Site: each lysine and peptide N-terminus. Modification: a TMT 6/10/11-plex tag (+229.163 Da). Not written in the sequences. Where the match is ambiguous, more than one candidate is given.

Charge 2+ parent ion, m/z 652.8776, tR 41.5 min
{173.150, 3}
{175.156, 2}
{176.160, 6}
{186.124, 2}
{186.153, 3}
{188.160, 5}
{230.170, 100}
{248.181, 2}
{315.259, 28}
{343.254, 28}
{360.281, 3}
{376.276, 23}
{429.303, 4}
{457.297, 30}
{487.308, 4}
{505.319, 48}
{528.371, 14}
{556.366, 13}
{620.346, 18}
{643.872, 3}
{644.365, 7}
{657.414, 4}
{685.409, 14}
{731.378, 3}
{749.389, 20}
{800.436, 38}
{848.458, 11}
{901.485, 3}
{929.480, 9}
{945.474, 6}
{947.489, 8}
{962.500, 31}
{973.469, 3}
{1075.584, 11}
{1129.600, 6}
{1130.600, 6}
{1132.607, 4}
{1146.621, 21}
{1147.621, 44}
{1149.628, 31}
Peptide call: INVEDEK
Est. probability: 99%
Modified residues: only the fixed ones
Formula: C51[13C]8H99N11[15N]2O19
Theoretical neutral mass: 1303.7389 Da
Error: +1.3 ppm
Intensity explained: 74%
Backbone bonds with an ion: 6 of 6
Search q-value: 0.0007
Source protein: Serine protease inhibitor 77Ba (Spn77Ba, Q0E8C8)
Taxon: Drosophila melanogaster
Precursor neutral mass: 1303.741 Da
Assignments:
cleaved tag	230.170
y2	505.319
b5	800.436
y6	962.500
b2	457.297
b1	343.254
a1	315.259
y1	376.276
y4	749.389
y3	620.346
b4	685.409
a3	528.371
b3	556.366
y5	848.458
b6	929.480
p-NH3²⁺	644.365
y6-NH3	945.474
a2	429.303
y2-H2O	487.308
a4	657.414
p-H2O²⁺	643.872
a6	901.485
y4-H2O	731.378

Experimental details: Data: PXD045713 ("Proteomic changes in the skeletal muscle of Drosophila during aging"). Organism: Drosophila melanogaster. Sample conditions: run type: fraction series; strain: w1118; material: thorax (skeletal muscle), male; mixed conditions: age 1 week and 8 weeks; fraction: 7. Protease for the digest: trypsin. MS/MS on Orbitrap Fusion, fragmentation by HCD.